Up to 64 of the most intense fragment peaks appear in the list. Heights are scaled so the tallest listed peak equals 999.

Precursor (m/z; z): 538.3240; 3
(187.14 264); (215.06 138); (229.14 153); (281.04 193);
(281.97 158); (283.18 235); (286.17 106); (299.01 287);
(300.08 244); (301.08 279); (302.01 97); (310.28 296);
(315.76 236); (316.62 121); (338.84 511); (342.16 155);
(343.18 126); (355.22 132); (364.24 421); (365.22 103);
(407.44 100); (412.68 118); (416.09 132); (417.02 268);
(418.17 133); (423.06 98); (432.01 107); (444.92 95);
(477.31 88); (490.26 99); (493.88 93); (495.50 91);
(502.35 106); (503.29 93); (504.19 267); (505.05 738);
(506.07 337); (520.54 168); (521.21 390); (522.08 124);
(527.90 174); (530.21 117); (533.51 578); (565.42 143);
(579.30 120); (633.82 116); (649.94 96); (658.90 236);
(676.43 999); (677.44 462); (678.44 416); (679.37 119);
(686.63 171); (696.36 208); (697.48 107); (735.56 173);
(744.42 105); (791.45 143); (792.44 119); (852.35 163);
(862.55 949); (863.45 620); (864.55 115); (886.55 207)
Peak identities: 229.14 is y2 +PL, 579.30 is y5 +PPR, 676.43 is y6 +P, 338.84 is y6++, 886.55 is y8 +PI, 686.63 is y13++, 533.51 is b5, 364.24 is b7++ +PP, 412.68 is b8++ +P, 677.44 is y6 isotope
Proposed peptides:
1. QLPPPPPPIPPPRPL 0.98
Monoisotopic mass: 1611.9501 Da; Precursor error: +0.1 ppm; Intensity explained: 26%; Backbone bonds with an ion: 7 of 14; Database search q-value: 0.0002; Protein's organism: Homo sapiens; Precursor neutral mass: 1611.950 Da; Cleavage: one end was not made by the enzyme; Order not fixed by the main ion series: Q1-L2, P11-R13, P14-L15

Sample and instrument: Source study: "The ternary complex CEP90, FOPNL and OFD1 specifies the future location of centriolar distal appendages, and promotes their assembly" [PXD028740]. The sample was taken from Homo sapiens. The sample: strain: HEK293 Flp-In T-REx; material: centrosome-nucleus complexes; extract: streptavidin pull-down (BioID). Enzymatic digestion was performed using trypsin. These are CID spectra acquired on Orbitrap Fusion. The fragment scans are low resolution (about ±0.5 m/z).